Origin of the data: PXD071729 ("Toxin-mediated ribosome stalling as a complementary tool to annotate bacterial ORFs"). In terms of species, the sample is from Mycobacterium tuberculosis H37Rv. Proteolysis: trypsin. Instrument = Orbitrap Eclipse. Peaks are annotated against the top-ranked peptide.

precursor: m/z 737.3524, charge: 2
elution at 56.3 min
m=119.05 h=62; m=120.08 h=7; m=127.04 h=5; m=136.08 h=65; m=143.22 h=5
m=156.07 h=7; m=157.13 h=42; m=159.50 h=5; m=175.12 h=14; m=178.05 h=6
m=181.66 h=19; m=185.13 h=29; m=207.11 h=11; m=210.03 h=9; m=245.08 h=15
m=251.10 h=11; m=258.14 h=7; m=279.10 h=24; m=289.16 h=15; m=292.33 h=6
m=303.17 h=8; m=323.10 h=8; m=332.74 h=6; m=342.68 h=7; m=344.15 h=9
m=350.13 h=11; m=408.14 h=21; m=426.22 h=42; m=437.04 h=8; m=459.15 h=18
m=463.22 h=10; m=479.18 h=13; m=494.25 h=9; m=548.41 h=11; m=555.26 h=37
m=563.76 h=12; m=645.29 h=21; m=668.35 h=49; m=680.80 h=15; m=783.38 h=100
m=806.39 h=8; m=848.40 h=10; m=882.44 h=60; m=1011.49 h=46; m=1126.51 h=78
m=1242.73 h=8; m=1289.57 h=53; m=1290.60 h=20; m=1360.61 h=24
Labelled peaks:
imm Y: 136.08
a2: 157.13
y1: 175.12
b2: 185.13
DE internal: 245.08
YD-CO internal: 251.10
YD internal: 279.10
y2: 289.16
DEV internal: 344.15
AYD internal: 350.13
YDE internal: 408.14
y3: 426.22
b4: 463.22
y4: 555.26
y9++: 563.76
y10++: 645.29
y5: 668.35
y11++: 680.80
y6: 783.38
y7: 882.44
y8: 1011.49
y9: 1126.51
y10: 1289.57
y11: 1360.61
Ranking:
#1 IAYDEVDIEHNR, confident, 99%
Modified residues: none; Elemental formula: C63H96N18O23; Calculated mass: 1472.6896 Da; Matched intensity: 74%; Cleavages seen: 11 of 11; Taxon: Mycobacterium tuberculosis; Precursor neutral mass: 1472.690 Da; Stretches of unproven order: none